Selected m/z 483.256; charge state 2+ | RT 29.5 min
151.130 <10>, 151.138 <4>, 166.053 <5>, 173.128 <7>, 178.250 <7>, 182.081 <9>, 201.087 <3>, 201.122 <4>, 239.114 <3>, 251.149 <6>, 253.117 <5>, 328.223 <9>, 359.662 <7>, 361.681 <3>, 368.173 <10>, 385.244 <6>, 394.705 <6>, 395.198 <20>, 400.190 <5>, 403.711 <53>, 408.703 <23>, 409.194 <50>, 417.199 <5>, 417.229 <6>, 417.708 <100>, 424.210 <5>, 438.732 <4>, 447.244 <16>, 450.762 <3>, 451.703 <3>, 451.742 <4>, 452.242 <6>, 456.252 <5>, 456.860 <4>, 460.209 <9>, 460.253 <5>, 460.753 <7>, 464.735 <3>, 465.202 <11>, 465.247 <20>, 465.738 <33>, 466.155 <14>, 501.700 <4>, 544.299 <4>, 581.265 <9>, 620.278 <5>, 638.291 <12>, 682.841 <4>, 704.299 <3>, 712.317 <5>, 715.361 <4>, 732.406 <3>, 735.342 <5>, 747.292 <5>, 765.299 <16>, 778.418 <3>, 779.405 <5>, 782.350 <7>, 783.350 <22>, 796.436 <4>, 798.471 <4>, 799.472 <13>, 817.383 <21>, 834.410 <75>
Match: IHSENGPVL
Probability: 0.99
Mods: none; Chemical formula: C42H68N12O14; Calculated monoisotopic mass: 964.4978 Da; Intensity explained: 46%; Bonds covered: 5 of 8; From protein: OTU domain-containing protein 4 (OTUD4, Q01804); Taxon: Homo sapiens
Matched peaks:
251.149	b2
328.223	y3
359.662	b7-NH3++
368.173	b7++
385.244	y4
408.703	b8-H2O++
409.194	b8-NH3++
417.708	b8++
581.265	b5
620.278	b6-H2O
638.291	b6
715.361	y7
735.342	b7
817.383	b8-NH3
834.410	b8

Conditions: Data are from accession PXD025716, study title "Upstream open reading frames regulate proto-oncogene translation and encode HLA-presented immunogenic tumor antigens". The sample is from Homo sapiens. Protease: none. Dissociation method: CID.